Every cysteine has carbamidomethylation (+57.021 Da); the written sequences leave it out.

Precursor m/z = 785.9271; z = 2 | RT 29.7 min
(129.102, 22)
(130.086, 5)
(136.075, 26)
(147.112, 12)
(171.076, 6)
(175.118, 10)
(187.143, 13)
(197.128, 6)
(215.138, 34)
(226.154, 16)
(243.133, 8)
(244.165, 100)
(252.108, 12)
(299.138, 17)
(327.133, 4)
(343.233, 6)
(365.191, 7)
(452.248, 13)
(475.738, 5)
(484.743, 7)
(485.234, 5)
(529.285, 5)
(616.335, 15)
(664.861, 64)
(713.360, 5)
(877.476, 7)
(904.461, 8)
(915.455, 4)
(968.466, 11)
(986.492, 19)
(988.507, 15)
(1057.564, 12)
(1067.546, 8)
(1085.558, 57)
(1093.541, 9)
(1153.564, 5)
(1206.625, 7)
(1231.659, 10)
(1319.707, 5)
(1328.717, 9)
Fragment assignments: 147.112 [y1 +K], 244.165 [y2 +P], 343.233 [y3 +V], 877.476 [y8], 1231.659 [y11 +PEK], 616.335 [y11++], 1328.717 [y12 +P], 664.861 [y12++], 243.133 [b2 +EI], 129.102 [y1-H2O], 130.086 [y1-NH3], 226.154 [y2-H2O], 215.138 [a2], 197.128 [internal VP], 452.248 [internal PPEK], 713.360 [internal PPEKFN]
Rank 1: EIPPEKFNTTAVPK 90%
PTMs: none | Molecular formula: C72H115N17O22 | Precursor mass error: -0.4 ppm | Cleavages seen: 6 of 13 | Protein match: Myozenin-2 (MYOZ2, Q9NPC6) | Location: 133-146 | Taxon: Homo sapiens | Neutral mass: 1569.840 Da | Residues whose order the peaks leave open: E1-I2, P4-K6, F7-A11

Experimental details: Species sampled: Homo sapiens. Experimental condition: clinical group: histologically normal; time: fetal; material: heart; extract: basic reversed-phase peptide fractionation; method: basic reversed-phase fractionation, LTQ Orbitrap Elite; fraction: 26. Cleavage enzyme: trypsin. Peptide fragmentation: HCD.